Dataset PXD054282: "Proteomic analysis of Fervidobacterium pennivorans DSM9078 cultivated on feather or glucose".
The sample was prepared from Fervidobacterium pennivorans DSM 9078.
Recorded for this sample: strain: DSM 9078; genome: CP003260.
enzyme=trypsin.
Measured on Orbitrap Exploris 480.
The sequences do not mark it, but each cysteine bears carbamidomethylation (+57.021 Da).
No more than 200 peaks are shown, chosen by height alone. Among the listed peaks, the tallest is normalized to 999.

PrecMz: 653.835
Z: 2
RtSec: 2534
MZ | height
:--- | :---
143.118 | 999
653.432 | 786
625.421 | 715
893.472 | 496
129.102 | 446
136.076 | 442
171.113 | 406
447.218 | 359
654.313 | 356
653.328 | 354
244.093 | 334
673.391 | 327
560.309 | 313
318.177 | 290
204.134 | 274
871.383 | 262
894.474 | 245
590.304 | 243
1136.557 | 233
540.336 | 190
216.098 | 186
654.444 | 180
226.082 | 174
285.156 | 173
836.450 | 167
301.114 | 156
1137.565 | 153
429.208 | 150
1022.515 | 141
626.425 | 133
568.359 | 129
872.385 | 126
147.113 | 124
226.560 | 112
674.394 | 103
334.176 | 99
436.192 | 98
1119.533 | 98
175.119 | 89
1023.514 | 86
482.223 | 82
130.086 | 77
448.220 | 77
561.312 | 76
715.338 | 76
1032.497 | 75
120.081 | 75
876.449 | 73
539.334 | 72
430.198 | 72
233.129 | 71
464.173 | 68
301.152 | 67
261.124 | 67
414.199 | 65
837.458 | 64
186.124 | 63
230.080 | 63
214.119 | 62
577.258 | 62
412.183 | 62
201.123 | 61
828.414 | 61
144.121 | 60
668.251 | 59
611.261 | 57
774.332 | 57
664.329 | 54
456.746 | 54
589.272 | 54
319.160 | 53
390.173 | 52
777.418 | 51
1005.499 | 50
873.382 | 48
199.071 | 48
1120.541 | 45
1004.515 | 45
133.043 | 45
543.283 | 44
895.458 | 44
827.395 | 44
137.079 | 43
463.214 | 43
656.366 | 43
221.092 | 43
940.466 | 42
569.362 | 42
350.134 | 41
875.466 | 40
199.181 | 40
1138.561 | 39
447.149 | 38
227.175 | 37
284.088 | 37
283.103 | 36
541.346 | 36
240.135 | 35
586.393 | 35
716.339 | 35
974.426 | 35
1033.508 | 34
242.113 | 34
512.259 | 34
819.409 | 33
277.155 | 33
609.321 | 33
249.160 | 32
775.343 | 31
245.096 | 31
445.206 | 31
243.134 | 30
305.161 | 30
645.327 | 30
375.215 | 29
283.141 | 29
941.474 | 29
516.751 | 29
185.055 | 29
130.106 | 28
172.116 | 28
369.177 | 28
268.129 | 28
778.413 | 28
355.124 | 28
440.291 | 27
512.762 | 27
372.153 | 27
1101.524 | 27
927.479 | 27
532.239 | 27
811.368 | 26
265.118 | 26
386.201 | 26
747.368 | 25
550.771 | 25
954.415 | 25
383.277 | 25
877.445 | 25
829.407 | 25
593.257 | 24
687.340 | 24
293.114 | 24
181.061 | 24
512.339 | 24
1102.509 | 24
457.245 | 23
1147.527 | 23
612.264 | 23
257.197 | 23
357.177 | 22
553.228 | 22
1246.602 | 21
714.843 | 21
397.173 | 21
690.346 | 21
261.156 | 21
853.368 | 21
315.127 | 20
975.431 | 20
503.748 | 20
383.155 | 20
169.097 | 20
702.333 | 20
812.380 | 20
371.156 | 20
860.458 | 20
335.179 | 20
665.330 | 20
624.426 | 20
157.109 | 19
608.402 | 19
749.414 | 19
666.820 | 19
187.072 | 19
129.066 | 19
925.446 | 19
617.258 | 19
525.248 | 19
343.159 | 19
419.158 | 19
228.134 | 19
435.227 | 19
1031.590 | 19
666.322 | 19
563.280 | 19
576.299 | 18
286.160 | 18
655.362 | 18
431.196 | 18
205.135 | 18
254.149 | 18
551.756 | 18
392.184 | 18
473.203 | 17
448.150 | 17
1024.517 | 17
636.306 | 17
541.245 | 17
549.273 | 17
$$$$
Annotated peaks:
143.118	a(2)
893.472	y(8)
129.102	y(1)-H2O
136.076	Imm-Y
171.113	b(2)
447.218	y(4)
244.093	internal NE
673.391	y(6)
560.309	y(5)
318.177	y(3)
204.134	y(2)
894.474	y(8) 13C
1136.557	y(10)
216.098	internal NE-CO
226.082	internal NE-H2O
285.156	b(3)
836.450	y(7)
301.114	internal NEG
1137.565	y(10) 13C
429.208	y(4)-H2O
1022.515	y(9)
147.113	y(1)
674.394	y(6) 13C
334.176	internal GYL
1119.533	y(10)-NH3
1023.514	y(9) 13C
130.086	y(1)-NH3
448.220	y(4) 13C
561.312	y(5) 13C
876.449	y(8)-NH3
430.198	y(4)-NH3
301.152	y(3)-NH3
414.199	b(4)
837.458	y(7) 13C
186.124	y(2)-H2O
214.119	internal VN
144.121	a(2) 13C
1120.541	y(10)-NH3 13C
543.283	y(5)-NH3
137.079	Imm-Y 13C
656.366	y(6)-NH3
221.092	internal GY
350.134	internal EGY
875.466	y(8)-H2O
199.181	internal LI-CO
1138.561	y(10) 13C2
227.175	internal LI
283.103	internal NEG-H2O
277.155	internal YL
249.160	internal YL-CO
245.096	internal NE 13C
243.134	internal IE
645.327	prec-NH3^2+
130.106	y(1)-H2O 13C
172.116	b(2) 13C
268.129	b(3)-NH3
386.201	a(4)
747.368	b(7)
877.445	y(8)-NH3 13C
357.177	internal IEN
397.173	b(4)-NH3
860.458	b(8)
335.179	internal GYL 13C
187.072	internal EG
617.258	b(6)-NH3
343.159	internal VNE
286.160	b(3) 13C
205.135	y(2) 13C
1024.517	y(9) 13C2
Possible sequences:
#1 AVNEGYLIENGK (prob. 0.99)
Calculated monoisotopic mass: 1305.6565 Da; Intensity explained: 53%; Bond coverage: 10 of 11; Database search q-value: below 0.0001; Organism: Fervidobacterium pennivorans; Precursor neutral mass: 1305.655 Da; Order taken from the database: A1-V2